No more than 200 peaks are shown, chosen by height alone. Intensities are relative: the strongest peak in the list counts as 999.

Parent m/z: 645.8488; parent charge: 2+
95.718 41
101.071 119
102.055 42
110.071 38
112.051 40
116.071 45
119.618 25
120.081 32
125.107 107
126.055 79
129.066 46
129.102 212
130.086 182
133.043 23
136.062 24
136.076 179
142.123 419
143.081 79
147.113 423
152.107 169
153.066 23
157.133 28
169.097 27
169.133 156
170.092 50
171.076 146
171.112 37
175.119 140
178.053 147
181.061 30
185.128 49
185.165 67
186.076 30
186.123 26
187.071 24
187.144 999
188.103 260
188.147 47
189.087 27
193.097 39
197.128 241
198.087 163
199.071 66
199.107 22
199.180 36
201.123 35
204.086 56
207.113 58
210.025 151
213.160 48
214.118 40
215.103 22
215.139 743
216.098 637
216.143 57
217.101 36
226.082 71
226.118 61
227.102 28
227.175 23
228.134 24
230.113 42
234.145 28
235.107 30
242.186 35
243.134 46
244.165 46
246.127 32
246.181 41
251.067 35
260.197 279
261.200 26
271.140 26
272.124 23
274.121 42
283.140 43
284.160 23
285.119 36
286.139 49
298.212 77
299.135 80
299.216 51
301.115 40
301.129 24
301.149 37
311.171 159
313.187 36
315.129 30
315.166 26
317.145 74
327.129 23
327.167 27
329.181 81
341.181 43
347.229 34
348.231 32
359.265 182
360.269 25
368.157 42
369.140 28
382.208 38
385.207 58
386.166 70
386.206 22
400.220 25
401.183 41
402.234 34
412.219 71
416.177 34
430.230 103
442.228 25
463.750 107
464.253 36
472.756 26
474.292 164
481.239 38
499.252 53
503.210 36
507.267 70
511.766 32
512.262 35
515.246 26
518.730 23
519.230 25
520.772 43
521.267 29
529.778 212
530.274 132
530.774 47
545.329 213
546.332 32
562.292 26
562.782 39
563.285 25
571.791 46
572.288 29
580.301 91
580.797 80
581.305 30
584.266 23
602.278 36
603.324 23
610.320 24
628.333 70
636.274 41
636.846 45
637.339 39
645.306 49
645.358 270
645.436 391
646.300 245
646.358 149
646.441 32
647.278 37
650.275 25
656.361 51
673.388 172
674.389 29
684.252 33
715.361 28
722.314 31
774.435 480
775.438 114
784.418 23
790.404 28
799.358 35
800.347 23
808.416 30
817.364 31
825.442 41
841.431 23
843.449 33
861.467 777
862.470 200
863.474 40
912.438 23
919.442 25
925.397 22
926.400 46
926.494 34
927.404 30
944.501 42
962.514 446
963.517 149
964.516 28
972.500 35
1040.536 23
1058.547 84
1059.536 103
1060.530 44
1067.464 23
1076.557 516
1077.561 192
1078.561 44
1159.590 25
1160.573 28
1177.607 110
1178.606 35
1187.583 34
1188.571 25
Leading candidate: LTNTSTQADVLK (confidence 99%)
PTMs: none; Elemental formula: C54H95N15O21; Cleavages seen: 11 of 11; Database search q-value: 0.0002; Species: Porites lobata; Order not fixed by the main ion series: none
Fragment annotation:
| m/z | ion |
|---|---|
| 101.071 | Q immonium |
| 129.102 | y1-H2O |
| 130.086 | y1-NH3 |
| 147.113 | y1 |
| 171.076 | int(TS-H2O) |
| 185.165 | int(VL-CO) |
| 187.071 | int(AD) |
| 187.144 | a2 |
| 188.103 | int(TN-CO) |
| 188.147 | a2 M+1 |
| 189.087 | int(TS) |
| 197.128 | b2-H2O |
| 198.087 | int(TN-H2O) |
| 213.160 | int(VL) |
| 215.103 | int(DV) |
| 215.139 | b2 |
| 216.098 | int(TN) |
| 216.143 | b2 M+1 |
| 217.101 | int(TN) M+1 |
| 230.113 | int(TQ) |
| 242.186 | y2-H2O |
| 260.197 | y2 |
| 261.200 | y2 M+1 |
| 283.140 | int(TQA-H2O) |
| 286.139 | int(ADV) |
| 299.135 | int(TNT-H2O) |
| 301.149 | int(TQA) |
| 311.171 | b3-H2O |
| 315.129 | int(QAD) |
| 317.145 | int(TNT) |
| 329.181 | b3 |
| 359.265 | y3 |
| 360.269 | y3 M+1 |
| 402.234 | a4 |
| 412.219 | b4-H2O |
| 416.177 | int(TQAD) |
| 430.230 | b4 |
| 472.756 | y9-H2O^2+ |
| 474.292 | y4 |
| 499.252 | b5-H2O |
| 529.778 | y10-H2O^2+ |
| 530.274 | y10-H2O^2+ M+1 |
| 530.774 | y10-H2O^2+ M+2 |
| 545.329 | y5 |
| 546.332 | y5 M+1 |
| 580.301 | y11-H2O^2+ |
| 580.797 | y11-H2O^2+ M+1 |
| 636.846 | p-H2O^2+ |
| 637.339 | p-NH3^2+ |
| 656.361 | y6-NH3 |
| 673.388 | y6 |
| 674.389 | y6 M+1 |
| 774.435 | y7 |
| 775.438 | y7 M+1 |
| 843.449 | y8-H2O |
| 861.467 | y8 |
| 862.470 | y8 M+1 |
| 863.474 | y8 M+2 |
| 944.501 | y9-H2O |
| 962.514 | y9 |
| 963.517 | y9 M+1 |
| 964.516 | y9 M+2 |
| 1058.547 | y10-H2O |
| 1059.536 | y10-NH3 |
| 1060.530 | y10-NH3 M+1 |
| 1076.557 | y10 |
| 1077.561 | y10 M+1 |
| 1078.561 | y10 M+2 |
| 1159.590 | y11-H2O |
| 1160.573 | y11-NH3 |
| 1177.607 | y11 |
| 1178.606 | y11 M+1 |

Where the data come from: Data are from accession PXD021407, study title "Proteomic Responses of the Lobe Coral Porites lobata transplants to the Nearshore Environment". The biological source of the sample is Porites lobata. Sample details: material: coral fragment; extract: host S9 post-mitochondrial protein fraction, tryptic digest. Cleaved with trypsin. The measurements used Q Exactive as the mass spectrometer and HCD for fragmentation.